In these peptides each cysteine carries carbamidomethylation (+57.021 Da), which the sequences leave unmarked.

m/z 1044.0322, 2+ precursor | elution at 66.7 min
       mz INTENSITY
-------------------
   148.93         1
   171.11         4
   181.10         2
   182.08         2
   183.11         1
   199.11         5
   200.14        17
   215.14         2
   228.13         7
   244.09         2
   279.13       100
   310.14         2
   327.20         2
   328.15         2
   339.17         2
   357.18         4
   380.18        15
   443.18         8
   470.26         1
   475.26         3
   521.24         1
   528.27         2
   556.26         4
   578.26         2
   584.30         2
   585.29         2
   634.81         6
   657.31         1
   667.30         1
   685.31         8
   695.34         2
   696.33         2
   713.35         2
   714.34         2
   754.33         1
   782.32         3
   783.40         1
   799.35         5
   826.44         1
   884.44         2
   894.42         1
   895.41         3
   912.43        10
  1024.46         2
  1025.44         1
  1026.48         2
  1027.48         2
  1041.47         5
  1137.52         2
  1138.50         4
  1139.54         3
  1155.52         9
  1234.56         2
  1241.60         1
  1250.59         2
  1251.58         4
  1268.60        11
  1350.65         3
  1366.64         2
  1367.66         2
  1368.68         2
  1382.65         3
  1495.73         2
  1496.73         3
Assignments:
mz,ion
182.08,y1 +Y
279.13,y2 +P
380.18,y3 +T
228.13,b2 +NI
783.40,b7
912.43,b8 +E
1026.48,b9 +N
1268.60,b11 +LE
1382.65,b12 +N
1495.73,b13 +L
475.26,y4-H2O
894.42,b8-H2O
895.41,b8-NH3
1250.59,b11-H2O
1251.58,b11-NH3
200.14,a2
884.44,a8
171.11,int(PT-CO)
181.10,int(PT-H2O)
199.11,int(PT)
215.14,int(LT)
244.09,int(EN)
310.14,int(PTE-H2O)
327.20,int(NLV)
328.15,int(PTE)
339.17,int(LEN-H2O)
357.18,int(LEN)
443.18,int(PTED)
470.26,int(LENL)
556.26,int(PTEDL)
685.31,int(PTEDLE)
1027.48,b9+i
1496.73,b13+i
ID: NIPTEDLENLENLVLTPY [tentative]; alternatively NIPTEDLENELNLVLTPY [tentative]
These differ by one swap of neighbours.
Observed mass: 2086.050 Da

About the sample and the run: Organism of origin: Prevotella intermedia ATCC 25611 = DSM 20706. Cells lysed and fractionated; SDS-PAGE into 12 gel segments, in-gel trypsin digestion; Dionex UHPLC with Orbitrap Fusion Lumos, FAIMS, HCD/CID/ETD/EThcD. Sample details: strain: ATCC 25611. The protein sample was treated with trypsin for digestion. For these measurements the instrument was Orbitrap Fusion Lumos.